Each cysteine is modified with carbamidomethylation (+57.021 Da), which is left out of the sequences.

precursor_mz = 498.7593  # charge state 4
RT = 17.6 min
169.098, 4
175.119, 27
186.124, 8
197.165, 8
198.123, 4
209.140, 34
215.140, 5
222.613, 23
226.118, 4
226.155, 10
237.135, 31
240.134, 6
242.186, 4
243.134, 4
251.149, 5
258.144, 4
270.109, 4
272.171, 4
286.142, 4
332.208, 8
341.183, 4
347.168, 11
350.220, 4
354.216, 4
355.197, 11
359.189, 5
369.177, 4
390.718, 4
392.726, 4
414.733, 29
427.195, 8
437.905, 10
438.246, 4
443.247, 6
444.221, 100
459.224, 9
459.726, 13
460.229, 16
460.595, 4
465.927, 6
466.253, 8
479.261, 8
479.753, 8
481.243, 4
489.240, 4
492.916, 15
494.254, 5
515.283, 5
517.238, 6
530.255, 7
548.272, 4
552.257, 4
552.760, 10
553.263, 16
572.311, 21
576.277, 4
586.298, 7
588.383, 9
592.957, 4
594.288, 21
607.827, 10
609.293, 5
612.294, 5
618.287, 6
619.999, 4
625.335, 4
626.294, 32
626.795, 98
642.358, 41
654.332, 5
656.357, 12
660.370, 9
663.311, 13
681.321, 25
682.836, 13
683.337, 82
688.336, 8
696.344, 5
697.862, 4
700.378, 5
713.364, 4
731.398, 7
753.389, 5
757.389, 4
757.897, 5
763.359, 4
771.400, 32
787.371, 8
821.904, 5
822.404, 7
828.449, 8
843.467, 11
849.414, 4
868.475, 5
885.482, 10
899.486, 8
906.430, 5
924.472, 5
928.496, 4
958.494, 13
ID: HVLEDSPAGKN[+0.9840]GTLKPGDR
Est. probability: 99%
Precursor mass error: +0.4 ppm
Bonds covered: 14 of 18
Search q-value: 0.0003
Source protein: Multiple PDZ domain protein (Mpdz, Q8VBX6)
Stretches of unproven order: H1-V2, G12-L14, G17-D18
Marked peaks: 175.119 y1 | 209.140 a2 | 222.613 y4 2+ | 226.118 int. PAG | 237.135 b2 | 240.134 b4 2+ | 270.109 int. PGD | 332.208 b3-H2O | 347.168 y3 | 350.220 b3 | 354.216 int. PAGK | 427.195 y4-NH3 | 437.905 y13 3+ | 444.221 y4 | 479.261 b4 | 479.753 y9 2+ | 494.254 prec-H2O 4+ | 548.272 y16 3+ | 572.311 y5 | 576.277 b5-H2O | 594.288 b5 | 607.827 y12 2+ | 656.357 y13 2+ | 663.311 b6-H2O | 681.321 b6 | 757.389 y15 2+ | 757.897 y15 2+ isotope | 821.904 y16 2+ | 822.404 y16 2+ isotope | 843.467 y8 | 849.414 b8 | 906.430 b9 | 958.494 y9

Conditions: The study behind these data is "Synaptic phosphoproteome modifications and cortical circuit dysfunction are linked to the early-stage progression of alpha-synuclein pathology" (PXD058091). The biological material was derived from Mus musculus. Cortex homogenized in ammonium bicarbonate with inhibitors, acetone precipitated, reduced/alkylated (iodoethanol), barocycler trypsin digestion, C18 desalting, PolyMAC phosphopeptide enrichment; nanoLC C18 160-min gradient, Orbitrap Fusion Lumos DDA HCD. Sample conditions: strain: C57; material: sensorimotor cortex homogenate; treatment: alpha-synuclein preformed fibrils; time: 3 months post-injection; extract: phosphopeptide enrichment (PolyMAC). Proteins were proteolysed with trypsin. Peptides were fragmented with HCD and the spectra were recorded on Orbitrap Fusion Lumos.